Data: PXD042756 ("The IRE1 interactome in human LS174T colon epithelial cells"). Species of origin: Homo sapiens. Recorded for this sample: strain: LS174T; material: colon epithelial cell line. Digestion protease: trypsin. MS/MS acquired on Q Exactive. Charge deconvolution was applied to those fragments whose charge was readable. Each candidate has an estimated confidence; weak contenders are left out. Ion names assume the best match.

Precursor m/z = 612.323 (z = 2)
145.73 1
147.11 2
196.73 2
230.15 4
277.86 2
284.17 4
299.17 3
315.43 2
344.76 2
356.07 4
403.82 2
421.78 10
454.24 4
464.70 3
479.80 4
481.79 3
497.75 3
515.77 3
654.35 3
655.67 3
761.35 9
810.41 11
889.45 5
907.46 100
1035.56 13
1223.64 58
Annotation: 147.11 [y1]; 284.17 [y2]; 810.41 [y8]; 907.46 [y9]; 454.24 [y9++]; 1035.56 [y10]; 889.45 [y9-H2O]; 299.17 [b3-H2O]; 1223.64 [prec]; 230.15 [int. TK]
Sequence: STKPGAAPTEHK - 0.90
Calculated monoisotopic mass: 1222.6306 Da | Explained intensity: 78% | Backbone bonds with an ion: 5 of 11 | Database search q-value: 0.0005 | Species: Homo sapiens | Precursor neutral mass: 1222.631 Da | Stretches of unproven order: S1-T2, G5-E10